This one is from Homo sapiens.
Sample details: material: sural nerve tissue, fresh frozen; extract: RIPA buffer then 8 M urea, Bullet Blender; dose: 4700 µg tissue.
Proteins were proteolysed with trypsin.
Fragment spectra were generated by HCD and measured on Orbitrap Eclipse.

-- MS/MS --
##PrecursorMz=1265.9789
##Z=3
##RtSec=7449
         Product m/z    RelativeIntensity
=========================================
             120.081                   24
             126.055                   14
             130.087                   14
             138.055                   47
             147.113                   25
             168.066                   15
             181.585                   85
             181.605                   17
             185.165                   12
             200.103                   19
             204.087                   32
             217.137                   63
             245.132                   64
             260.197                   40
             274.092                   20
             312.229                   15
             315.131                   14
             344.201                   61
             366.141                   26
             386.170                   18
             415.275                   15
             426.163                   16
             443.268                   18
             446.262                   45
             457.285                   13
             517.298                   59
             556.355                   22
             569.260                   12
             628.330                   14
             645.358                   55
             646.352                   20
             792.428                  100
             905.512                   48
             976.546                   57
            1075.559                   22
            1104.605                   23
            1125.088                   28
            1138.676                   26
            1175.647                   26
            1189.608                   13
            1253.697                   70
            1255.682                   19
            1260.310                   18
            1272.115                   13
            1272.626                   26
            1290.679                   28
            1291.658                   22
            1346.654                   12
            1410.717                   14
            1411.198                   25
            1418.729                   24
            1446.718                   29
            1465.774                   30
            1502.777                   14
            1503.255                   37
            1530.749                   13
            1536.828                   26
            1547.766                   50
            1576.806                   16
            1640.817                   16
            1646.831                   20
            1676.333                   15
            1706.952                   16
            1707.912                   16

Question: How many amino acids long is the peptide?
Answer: Residues: 35.

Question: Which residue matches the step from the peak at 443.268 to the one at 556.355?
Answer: For a gap of 113.087, the match is leucine or isoleucine (L/I), with residue mass 113.084.

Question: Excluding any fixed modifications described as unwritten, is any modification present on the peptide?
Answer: No modification to report.

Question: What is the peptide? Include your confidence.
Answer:
  MLVVLLQANRDPDAGIDEAQVEQDAQALFQAGELK (confidence 0.99)

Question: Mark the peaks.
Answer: 792.428 is y7, 1253.697 is b11, 245.132 is b2, 217.137 is a2, 344.201 is b3, 517.298 is y5, 976.546 is y9, 645.358 is y6, 1547.766 is y14, 905.512 is y8, 446.262 is y4, 260.197 is y2, 1465.774 is b13, 1290.679 is y12, 1125.088 is b21²⁺, 1272.626 is y24²⁺+i, 1138.676 is b10, 1175.647 is y11, 1536.828 is b14, 147.113 is y1, 120.081 is imm. F, 1418.729 is y13, 1104.605 is y10, 556.355 is b5, 1075.559 is b20²⁺, 1646.831 is y15, 200.103 is internal QA, 443.268 is b4, 1260.310 is precursor-NH3³⁺, 386.170 is internal DAQA, 1706.952 is b16, 1576.806 is b15-NH3, 312.229 is internal LVV, 415.275 is a4, 315.131 is internal QDA, 1502.777 is b28²⁺, 1410.717 is b26²⁺, 130.087 is y1-NH3, 628.330 is y6-NH3, 1189.608 is b22²⁺, 1272.115 is y24²⁺, 1530.749 is y14-NH3, 1346.654 is b25²⁺, 569.260 is internal PDAGID

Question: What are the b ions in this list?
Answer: b2, b3, b4, b5, b10, b11, b13, b14, b16, b20, b21, b22, b25, b26 and b28.

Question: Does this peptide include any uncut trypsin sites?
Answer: No cut occurred after R10, so the count is 1.